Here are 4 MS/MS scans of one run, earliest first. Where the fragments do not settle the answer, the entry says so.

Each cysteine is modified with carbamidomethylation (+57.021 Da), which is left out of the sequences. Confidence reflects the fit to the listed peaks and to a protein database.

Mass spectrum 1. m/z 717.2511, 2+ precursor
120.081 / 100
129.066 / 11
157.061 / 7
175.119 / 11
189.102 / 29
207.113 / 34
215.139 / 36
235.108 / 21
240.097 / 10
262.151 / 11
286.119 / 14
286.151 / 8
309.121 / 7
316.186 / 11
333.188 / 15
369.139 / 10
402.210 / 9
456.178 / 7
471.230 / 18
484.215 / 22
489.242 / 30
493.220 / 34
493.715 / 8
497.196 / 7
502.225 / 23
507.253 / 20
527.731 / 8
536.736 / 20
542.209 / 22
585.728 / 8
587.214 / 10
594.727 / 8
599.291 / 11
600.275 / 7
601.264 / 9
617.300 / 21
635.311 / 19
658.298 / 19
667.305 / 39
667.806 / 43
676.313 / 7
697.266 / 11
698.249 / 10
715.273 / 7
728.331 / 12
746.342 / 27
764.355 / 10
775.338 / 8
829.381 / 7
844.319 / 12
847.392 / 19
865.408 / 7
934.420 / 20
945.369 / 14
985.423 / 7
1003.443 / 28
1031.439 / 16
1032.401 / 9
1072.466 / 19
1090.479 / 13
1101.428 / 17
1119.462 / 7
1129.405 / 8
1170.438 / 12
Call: FSS(+79.97)STEQSS(+79.97)ASR 0.95
Share of listed intensity explained: 39%
Peak assignments:
120.081 / 100 <imm. F>
129.066 / 11 <n/a>
157.061 / 7 <n/a>
175.119 / 11 <y1>
189.102 / 29 <n/a>
207.113 / 34 <a2>
215.139 / 36 <n/a>
235.108 / 21 <b2>
240.097 / 10 <n/a>
262.151 / 11 <y2>
286.119 / 14 <n/a>
286.151 / 8 <n/a>
309.121 / 7 <n/a>
316.186 / 11 <n/a>
333.188 / 15 <y3>
369.139 / 10 <n/a>
402.210 / 9 <y4-98>
456.178 / 7 <n/a>
471.230 / 18 <n/a>
484.215 / 22 <n/a>
489.242 / 30 <y5-98>
493.220 / 34 <n/a>
493.715 / 8 <n/a>
497.196 / 7 <n/a>
502.225 / 23 <n/a>
507.253 / 20 <n/a>
527.731 / 8 <n/a>
536.736 / 20 <n/a>
542.209 / 22 <n/a>
585.728 / 8 <n/a>
587.214 / 10 <y5>
594.727 / 8 <y11-98^2+>
599.291 / 11 <n/a>
600.275 / 7 <n/a>
601.264 / 9 <n/a>
617.300 / 21 <y6-98>
635.311 / 19 <n/a>
658.298 / 19 <n/a>
667.305 / 39 <n/a>
667.806 / 43 <n/a>
676.313 / 7 <n/a>
697.266 / 11 <y6-18>
698.249 / 10 <y6-17>
715.273 / 7 <y6>
728.331 / 12 <n/a>
746.342 / 27 <y7-98>
764.355 / 10 <n/a>
775.338 / 8 <n/a>
829.381 / 7 <n/a>
844.319 / 12 <y7>
847.392 / 19 <y8-98>
865.408 / 7 <n/a>
934.420 / 20 <y9-98>
945.369 / 14 <y8>
985.423 / 7 <n/a>
1003.443 / 28 <n/a>
1031.439 / 16 <n/a>
1032.401 / 9 <y9>
1072.466 / 19 <n/a>
1090.479 / 13 <n/a>
1101.428 / 17 <y10-98>
1119.462 / 7 <n/a>
1129.405 / 8 <n/a>
1170.438 / 12 <n/a>

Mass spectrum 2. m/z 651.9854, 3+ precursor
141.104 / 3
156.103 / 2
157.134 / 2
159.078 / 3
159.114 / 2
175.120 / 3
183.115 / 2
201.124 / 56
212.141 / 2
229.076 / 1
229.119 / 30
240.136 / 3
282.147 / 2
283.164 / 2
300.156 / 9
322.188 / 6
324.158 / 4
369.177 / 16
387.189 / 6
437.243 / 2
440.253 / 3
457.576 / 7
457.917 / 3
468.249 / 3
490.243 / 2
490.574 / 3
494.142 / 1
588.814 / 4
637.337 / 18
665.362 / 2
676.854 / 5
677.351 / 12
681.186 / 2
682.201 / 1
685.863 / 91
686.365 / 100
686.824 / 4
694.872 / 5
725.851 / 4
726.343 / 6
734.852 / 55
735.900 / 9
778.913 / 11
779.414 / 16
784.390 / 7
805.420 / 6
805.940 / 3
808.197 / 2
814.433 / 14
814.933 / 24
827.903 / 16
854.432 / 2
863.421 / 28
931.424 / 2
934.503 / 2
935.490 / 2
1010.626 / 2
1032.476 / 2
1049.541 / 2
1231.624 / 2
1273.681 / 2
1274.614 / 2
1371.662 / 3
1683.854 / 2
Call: DLASVPPELTASRQS(+79.97)FR 0.65; else DLASVPPELTAS(+79.97)RQSFR 0.30
The peaks do not settle the modification site.
Organism: Homo sapiens
Peak assignments (first sequence):
141.104 / 3 <n/a>
156.103 / 2 <n/a>
157.134 / 2 <n/a>
159.078 / 3 <internal AS>
159.114 / 2 <n/a>
175.120 / 3 <y1>
183.115 / 2 <n/a>
201.124 / 56 <a2>
212.141 / 2 <n/a>
229.076 / 1 <n/a>
229.119 / 30 <b2>
240.136 / 3 <n/a>
282.147 / 2 <b3-18>
283.164 / 2 <n/a>
300.156 / 9 <b3>
322.188 / 6 <y2>
324.158 / 4 <internal PPE>
369.177 / 16 <b4-18>
387.189 / 6 <b4>
437.243 / 2 <internal PPEL>
440.253 / 3 <n/a>
457.576 / 7 <n/a>
457.917 / 3 <n/a>
468.249 / 3 <b5-18>
490.243 / 2 <n/a>
490.574 / 3 <n/a>
494.142 / 1 <n/a>
588.814 / 4 <y10-98^2+>
637.337 / 18 <y11-98^2+>
665.362 / 2 <n/a>
676.854 / 5 <n/a>
677.351 / 12 <n/a>
681.186 / 2 <n/a>
682.201 / 1 <n/a>
685.863 / 91 <y12-98^2+>
686.365 / 100 <y12-98^2+ isotope>
686.824 / 4 <n/a>
694.872 / 5 <n/a>
725.851 / 4 <y12-18^2+>
726.343 / 6 <y12-17^2+>
734.852 / 55 <y12^2+>
735.900 / 9 <n/a>
778.913 / 11 <y14-98^2+>
779.414 / 16 <y14-98^2+ isotope>
784.390 / 7 <y13^2+>
805.420 / 6 <n/a>
805.940 / 3 <n/a>
808.197 / 2 <n/a>
814.433 / 14 <y15-98^2+>
814.933 / 24 <y15-98^2+ isotope>
827.903 / 16 <y14^2+>
854.432 / 2 <n/a>
863.421 / 28 <y15^2+>
931.424 / 2 <y7>
934.503 / 2 <n/a>
935.490 / 2 <n/a>
1010.626 / 2 <n/a>
1032.476 / 2 <y8>
1049.541 / 2 <n/a>
1231.624 / 2 <n/a>
1273.681 / 2 <y11-98>
1274.614 / 2 <n/a>
1371.662 / 3 <y11>
1683.854 / 2 <n/a>

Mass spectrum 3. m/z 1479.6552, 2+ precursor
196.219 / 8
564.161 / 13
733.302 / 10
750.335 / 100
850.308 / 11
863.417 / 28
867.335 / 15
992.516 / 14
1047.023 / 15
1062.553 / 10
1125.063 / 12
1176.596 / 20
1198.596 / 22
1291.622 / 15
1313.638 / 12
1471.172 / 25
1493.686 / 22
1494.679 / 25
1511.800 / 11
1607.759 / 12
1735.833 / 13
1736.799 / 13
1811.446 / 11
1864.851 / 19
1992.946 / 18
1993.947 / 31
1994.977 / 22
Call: SMDDDFGVVKEEISDDNAKLPCFNGR 0.90
Share of listed intensity explained: 59% | Organism: Homo sapiens
Peak assignments:
196.219 / 8 <n/a>
564.161 / 13 <b5>
733.302 / 10 <y6-17>
750.335 / 100 <y6>
850.308 / 11 <n/a>
863.417 / 28 <y7>
867.335 / 15 <n/a>
992.516 / 14 <n/a>
1047.023 / 15 <n/a>
1062.553 / 10 <y9>
1125.063 / 12 <n/a>
1176.596 / 20 <y10>
1198.596 / 22 <n/a>
1291.622 / 15 <y11>
1313.638 / 12 <n/a>
1471.172 / 25 <n/a>
1493.686 / 22 <y13>
1494.679 / 25 <y13 isotope>
1511.800 / 11 <n/a>
1607.759 / 12 <n/a>
1735.833 / 13 <n/a>
1736.799 / 13 <n/a>
1811.446 / 11 <n/a>
1864.851 / 19 <y16>
1992.946 / 18 <y17>
1993.947 / 31 <y17 isotope>
1994.977 / 22 <n/a>

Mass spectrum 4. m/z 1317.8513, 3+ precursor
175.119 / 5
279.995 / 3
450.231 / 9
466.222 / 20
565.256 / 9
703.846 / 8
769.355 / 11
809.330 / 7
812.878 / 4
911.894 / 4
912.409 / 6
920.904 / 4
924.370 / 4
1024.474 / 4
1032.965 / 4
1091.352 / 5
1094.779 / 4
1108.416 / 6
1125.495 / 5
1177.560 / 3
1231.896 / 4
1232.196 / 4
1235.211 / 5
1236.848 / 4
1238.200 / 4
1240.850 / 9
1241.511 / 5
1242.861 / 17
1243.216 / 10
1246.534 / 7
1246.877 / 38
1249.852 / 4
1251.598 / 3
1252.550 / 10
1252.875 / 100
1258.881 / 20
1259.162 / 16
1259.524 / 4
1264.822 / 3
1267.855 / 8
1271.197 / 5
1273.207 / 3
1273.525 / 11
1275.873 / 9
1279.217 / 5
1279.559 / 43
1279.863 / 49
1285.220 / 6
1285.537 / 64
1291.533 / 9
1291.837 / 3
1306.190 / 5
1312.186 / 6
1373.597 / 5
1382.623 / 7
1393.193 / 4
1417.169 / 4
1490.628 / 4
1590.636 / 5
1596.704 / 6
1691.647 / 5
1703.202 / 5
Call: RREPGGYDSSSTLMSS(+79.97)ELETTSFFDS(+79.97)DEDDSTSR 0.55; else RREPGGYDSSSTLMS(+79.97)SELETTSFFDS(+79.97)DEDDSTSR 0.15; else RREPGGYDSSSTLMSSELET(+79.97)TSFFDS(+79.97)DEDDSTSR 0.05
The peaks do not settle the modification site.
Peak assignments (first sequence):
175.119 / 5 <y1>
279.995 / 3 <n/a>
450.231 / 9 <y4>
466.222 / 20 <b8^2+>
565.256 / 9 <y5>
703.846 / 8 <b13^2+>
769.355 / 11 <b14^2+>
809.330 / 7 <y7>
812.878 / 4 <b15^2+>
911.894 / 4 <b17-98^2+>
912.409 / 6 <n/a>
920.904 / 4 <n/a>
924.370 / 4 <y8>
1024.474 / 4 <n/a>
1032.965 / 4 <b19-98^2+>
1091.352 / 5 <y9>
1094.779 / 4 <n/a>
1108.416 / 6 <y10-98>
1125.495 / 5 <n/a>
1177.560 / 3 <n/a>
1231.896 / 4 <n/a>
1232.196 / 4 <n/a>
1235.211 / 5 <n/a>
1236.848 / 4 <n/a>
1238.200 / 4 <n/a>
1240.850 / 9 <n/a>
1241.511 / 5 <n/a>
1242.861 / 17 <n/a>
1243.216 / 10 <n/a>
1246.534 / 7 <n/a>
1246.877 / 38 <n/a>
1249.852 / 4 <n/a>
1251.598 / 3 <n/a>
1252.550 / 10 <n/a>
1252.875 / 100 <n/a>
1258.881 / 20 <n/a>
1259.162 / 16 <n/a>
1259.524 / 4 <n/a>
1264.822 / 3 <n/a>
1267.855 / 8 <n/a>
1271.197 / 5 <n/a>
1273.207 / 3 <n/a>
1273.525 / 11 <n/a>
1275.873 / 9 <n/a>
1279.217 / 5 <n/a>
1279.559 / 43 <n/a>
1279.863 / 49 <n/a>
1285.220 / 6 <n/a>
1285.537 / 64 <n/a>
1291.533 / 9 <b23-17^2+>
1291.837 / 3 <n/a>
1306.190 / 5 <n/a>
1312.186 / 6 <prec-17^3+>
1373.597 / 5 <b24^2+>
1382.623 / 7 <n/a>
1393.193 / 4 <n/a>
1417.169 / 4 <n/a>
1490.628 / 4 <n/a>
1590.636 / 5 <y14-98>
1596.704 / 6 <n/a>
1691.647 / 5 <y15-98>
1703.202 / 5 <n/a>

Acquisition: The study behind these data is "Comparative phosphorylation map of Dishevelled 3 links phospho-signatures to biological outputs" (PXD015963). The sample was taken from Homo sapiens. FLAG-DVL3 immunoprecipitation, SDS-PAGE band excision, trypsin then chymotrypsin in-gel digestion; 1/10 analysed directly, 9/10 TiO2 phosphopeptide enriched; nanoLC C18 65 min gradient, Orbitrap Elite top10 DDA with HCD. Conditions of this sample: strain: HEK293T; material: cells, anti-FLAG immunoprecipitate (DVL3 gel band); genotype: FLAG-DVL3 overexpression; treatment: NEK2 co-expression; extract: TiO2 phosphopeptide enrichment. Digestion was done with trypsin. The instrument in this experiment was LTQ Orbitrap Elite; ions were fragmented by HCD.